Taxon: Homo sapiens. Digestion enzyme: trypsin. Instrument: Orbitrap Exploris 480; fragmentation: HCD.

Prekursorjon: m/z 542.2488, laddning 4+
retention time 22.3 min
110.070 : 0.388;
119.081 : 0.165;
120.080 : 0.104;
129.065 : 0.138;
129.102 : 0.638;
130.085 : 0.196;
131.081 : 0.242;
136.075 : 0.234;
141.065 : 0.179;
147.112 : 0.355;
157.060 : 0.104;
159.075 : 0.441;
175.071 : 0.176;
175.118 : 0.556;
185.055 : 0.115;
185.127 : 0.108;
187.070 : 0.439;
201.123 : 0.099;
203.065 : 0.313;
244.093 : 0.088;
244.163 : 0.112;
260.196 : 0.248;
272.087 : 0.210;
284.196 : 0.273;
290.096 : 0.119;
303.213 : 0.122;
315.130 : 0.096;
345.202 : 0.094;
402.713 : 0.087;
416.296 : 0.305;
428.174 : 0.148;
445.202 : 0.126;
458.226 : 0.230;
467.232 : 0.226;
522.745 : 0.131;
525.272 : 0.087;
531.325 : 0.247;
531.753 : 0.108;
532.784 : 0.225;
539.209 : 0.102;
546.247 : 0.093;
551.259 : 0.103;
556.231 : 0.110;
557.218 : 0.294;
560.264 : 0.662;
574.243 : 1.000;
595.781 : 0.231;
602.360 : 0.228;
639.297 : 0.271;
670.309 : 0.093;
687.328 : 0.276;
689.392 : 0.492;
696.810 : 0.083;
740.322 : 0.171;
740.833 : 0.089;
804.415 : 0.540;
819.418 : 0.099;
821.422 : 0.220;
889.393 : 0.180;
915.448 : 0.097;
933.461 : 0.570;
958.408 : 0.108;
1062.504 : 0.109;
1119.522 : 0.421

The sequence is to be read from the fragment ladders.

The neutral mass of the precursor (m/z 542.2488, 4+) is 2164.966 Da.

The y ions, taken from the C-terminus, build up from water plus a proton (19.018):
y1 175.118: +156.100 = R
y2 303.213: +128.095 = K
y3 416.296: +113.083 = L/I
y4 531.325: +115.029 = D
y5 602.360: +71.035 = A
y6 689.392: +87.032 = S
y7 804.415: +115.023 = D
y8 933.461: +129.046 = E
y9 1062.504: +129.043 = E
y10 1119.522: +57.018 = G
Going from the last y ion to the whole peptide (MH+): 1046.45 = an unresolved gap

The b-ion series, read from the N-terminus, with a start of 1.007 (one proton):
b? 445.202: +444.195 = an unresolved gap
b? 574.243: +129.041 = E
b? 687.328: +113.085 = L/I
b? 889.393: +202.065 = a gap that may be A + M, or D + S (this step gives no order)

Joining the ladders at b 889.393 and y 1119.522: 158.07 = a gap that may be A + S, or G + T (this step gives no order)

Reading, N- to C-terminus: [444.195]EL[202.065][158.07]GEEDSADLKR (unresolved stretches are given as masses). L stands for leucine or isoleucine, which have the same mass.

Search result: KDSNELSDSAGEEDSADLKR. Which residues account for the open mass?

KDSN accounts for the 444.195 gap (calc. 444.197).
SD accounts for the 202.065 gap (calc. 202.059).
SA accounts for the 158.07 gap (calc. 158.069).
Peptide mass: 2164.972 Da (calculated).

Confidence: 99%
Ions assigned:
129.065 → internal-AG
131.081 → internal-SA-CO
141.065 → internal-SA-H2O
159.075 → internal-SA
175.071 → internal-DS-CO
175.118 → y1
185.055 → internal-DS-H2O
187.070 → internal-GE
201.123 → internal-LS
203.065 → internal-DS
244.093 → internal-NE
272.087 → internal-SDS-H2O
290.096 → internal-SDS
303.213 → y2
345.202 → y6++
402.713 → y7++
416.296 → y3
428.174 → b4-NH3
445.202 → b4
458.226 → y8-H2O++
467.232 → y8++
522.745 → y9-H2O++
531.325 → y4
531.753 → y9++
546.247 → a5
551.259 → y10-H2O++
556.231 → b5-H2O
557.218 → b5-NH3
560.264 → y10++
574.243 → b5
595.781 → y11++
602.360 → y5
639.297 → y12++
670.309 → b6-NH3
687.328 → b6
689.392 → y6
696.810 → y13++
740.322 → y14++
804.415 → y7
889.393 → b8
915.448 → y8-H2O
933.461 → y8
958.408 → b9-H2O
1062.504 → y9
1119.522 → y10